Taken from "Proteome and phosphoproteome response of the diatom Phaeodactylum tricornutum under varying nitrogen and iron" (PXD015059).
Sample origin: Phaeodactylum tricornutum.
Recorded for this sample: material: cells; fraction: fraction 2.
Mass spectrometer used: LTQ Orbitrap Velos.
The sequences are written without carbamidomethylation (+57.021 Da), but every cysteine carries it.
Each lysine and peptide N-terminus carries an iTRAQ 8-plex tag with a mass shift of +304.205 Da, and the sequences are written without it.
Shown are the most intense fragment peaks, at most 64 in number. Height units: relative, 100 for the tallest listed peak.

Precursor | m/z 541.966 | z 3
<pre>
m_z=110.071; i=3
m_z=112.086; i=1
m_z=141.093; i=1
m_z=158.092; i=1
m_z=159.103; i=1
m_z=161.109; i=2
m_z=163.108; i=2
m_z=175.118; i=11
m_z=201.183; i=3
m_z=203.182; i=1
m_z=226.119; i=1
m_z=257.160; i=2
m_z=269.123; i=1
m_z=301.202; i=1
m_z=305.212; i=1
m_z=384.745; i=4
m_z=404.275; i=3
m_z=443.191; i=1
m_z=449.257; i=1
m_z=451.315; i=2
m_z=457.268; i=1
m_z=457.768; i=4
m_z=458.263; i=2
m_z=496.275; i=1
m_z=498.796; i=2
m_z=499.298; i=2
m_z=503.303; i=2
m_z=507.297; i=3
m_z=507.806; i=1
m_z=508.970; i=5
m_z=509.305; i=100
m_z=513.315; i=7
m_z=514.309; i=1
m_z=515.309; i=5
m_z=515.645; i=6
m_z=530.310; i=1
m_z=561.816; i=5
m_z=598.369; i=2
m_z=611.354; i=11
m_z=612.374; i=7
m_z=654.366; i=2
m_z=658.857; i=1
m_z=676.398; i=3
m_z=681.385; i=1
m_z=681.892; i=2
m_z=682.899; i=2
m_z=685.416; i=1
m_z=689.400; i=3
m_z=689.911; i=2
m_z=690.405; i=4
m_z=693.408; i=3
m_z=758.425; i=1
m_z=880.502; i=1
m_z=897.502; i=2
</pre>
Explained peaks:
* 112.086 = imm R-17
* 158.092 = y1-17
* 175.118 = y1
* 257.160 = y4^2
* 305.212 = tag ion
* 384.745 = y6^2
* 404.275 = b1
* 449.257 = y7^2
* 457.768 = b6-98^2
* 458.263 = b6-98^2 isotope
* 496.275 = y4-17
* 498.796 = y8^2
* 499.298 = y8^2 isotope
* 507.297 = b7-98^2
* 507.806 = b7-98^2 isotope
* 509.305 = prec-98^3
* 513.315 = y4
* 530.310 = b3-98
* 561.816 = y10-98^2
* 612.374 = y5
* 676.398 = b10-98^2
* 758.425 = b5-98
* 880.502 = y7-17
* 897.502 = y7
Putative peptide: VGS[+79.9663]VERVPIQR (99%)
Molecular formula: C60[13C]7H119N21[15N]O22P
Theoretical neutral mass: 1622.8812 Da
Cleavages seen: 7 of 10
Measured neutral mass: 1622.876 Da
Residues whose order the peaks leave open: G2-S3, P8-Q10